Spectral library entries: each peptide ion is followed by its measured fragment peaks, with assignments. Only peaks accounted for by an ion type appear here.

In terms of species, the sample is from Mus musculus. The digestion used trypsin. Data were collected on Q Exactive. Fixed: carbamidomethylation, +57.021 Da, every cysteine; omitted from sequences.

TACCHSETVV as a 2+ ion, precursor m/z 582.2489
<pre>
84.05   7 (imm(E-18))
102.06   9 (imm(E))
110.07   100 (imm(H))
118.09   18 (y1)
133.04   13 (imm(C(cam)))
145.10   28 (a2)
173.09   16 (b2)
173.13   7 (internal-TV-28)
201.13   4 (internal-TV)
217.16   7 (y2)
359.13   3 (b6^2)
465.17   6 (b8-18^2)
474.17   3 (b8^2)
630.22   5 (b5)
717.24   5 (b6)
828.29   8 (b7-18)
846.29   6 (b7)
929.33   15 (b8-18)
947.33   9 (b8)
</pre>
Confidence: firm

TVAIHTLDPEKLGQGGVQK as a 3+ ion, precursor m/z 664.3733
<pre>
147.11   16 (y1)
173.13   100 (a2)
199.11   6 (internal-PE-28)
201.12   59 (b2)
227.10   16 (internal-PE)
239.12   17 (internal-HT)
251.15   32 (internal-IH)
257.16   11 (y2-18)
258.15   25 (y2-17)
272.16   61 (b3)
275.17   12 (y2)
322.19   9 (internal-AIH)
355.20   12 (internal-PEK)
374.24   6 (y3)
423.24   8 (internal-AIHT)
457.78   15 (y9^2)
467.23   34 (internal-HTLD)
488.29   15 (y5)
494.31   8 (a5)
522.31   20 (b5)
562.31   10 (y11-17^2)
570.83   99 (y11^2)
573.99   6 (y16^3)
597.67   20 (y17^3)
598.00   26 (y17^3+i)
605.35   5 (b6-18)
623.35   8 (b6)
628.34   7 (y12^2)
656.34   6 (y7-17)
658.37   8 (precursor-18^3)
658.70   13 (precursor-17^3)
673.37   66 (y7)
735.41   18 (y14^2)
769.43   7 (y8-17)
786.45   44 (y8)
794.94   13 (y15-18^2)
795.44   14 (y15-18^2+i)
803.94   48 (y15^2)
833.46   13 (b8-18)
851.47   64 (b8)
860.48   10 (y16^2)
896.00   33 (y17^2)
914.54   14 (y9)
1077.56   14 (b10)
1140.64   29 (y11)
</pre>
Confidence: firm